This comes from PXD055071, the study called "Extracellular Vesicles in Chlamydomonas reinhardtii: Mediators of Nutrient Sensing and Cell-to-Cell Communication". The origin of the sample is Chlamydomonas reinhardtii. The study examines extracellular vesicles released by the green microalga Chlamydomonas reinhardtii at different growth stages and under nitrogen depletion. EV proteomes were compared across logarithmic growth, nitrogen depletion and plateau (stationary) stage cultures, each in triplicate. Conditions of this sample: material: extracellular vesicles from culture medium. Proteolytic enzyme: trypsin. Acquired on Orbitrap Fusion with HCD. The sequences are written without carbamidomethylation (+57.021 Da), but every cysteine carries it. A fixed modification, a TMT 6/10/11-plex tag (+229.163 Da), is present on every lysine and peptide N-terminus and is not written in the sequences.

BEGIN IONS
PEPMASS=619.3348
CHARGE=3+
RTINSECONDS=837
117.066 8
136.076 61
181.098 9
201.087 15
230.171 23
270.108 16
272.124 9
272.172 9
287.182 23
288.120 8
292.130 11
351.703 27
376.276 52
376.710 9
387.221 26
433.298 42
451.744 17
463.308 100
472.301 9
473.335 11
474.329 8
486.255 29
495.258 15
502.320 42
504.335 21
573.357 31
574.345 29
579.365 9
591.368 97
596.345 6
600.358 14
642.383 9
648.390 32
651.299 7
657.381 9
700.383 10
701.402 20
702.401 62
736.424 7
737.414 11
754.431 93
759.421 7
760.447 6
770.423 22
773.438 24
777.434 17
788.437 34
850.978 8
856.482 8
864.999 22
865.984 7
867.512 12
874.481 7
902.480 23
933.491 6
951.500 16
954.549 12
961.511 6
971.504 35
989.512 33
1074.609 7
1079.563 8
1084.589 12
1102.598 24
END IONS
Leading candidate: ELQTSYQEGSAGK (confident, 99%)
Calculated monoisotopic mass: 1854.9729 Da | Explained intensity: 41% | Cleavages seen: 11 of 12 | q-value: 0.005 | Precursor neutral mass: 1854.983 Da | Residues whose order the peaks leave open: E1-L2
Fragment ions: 376.28 y1 | 433.30 y2 | 504.34 y3 | 591.37 y4 | 648.39 y5 | 777.43 y6 | 472.30 b2 | 600.36 b3 | 701.40 b4 | 788.44 b5 | 951.50 b6 | 1079.56 b7 | 573.36 y4-H2O | 574.35 y4-NH3 | 287.18 y4-H2O 2+ | 759.42 y6-H2O | 770.42 b5-H2O | 933.49 b6-H2O | 760.45 a5 | 136.08 Y immonium | 230.17 cleaved tag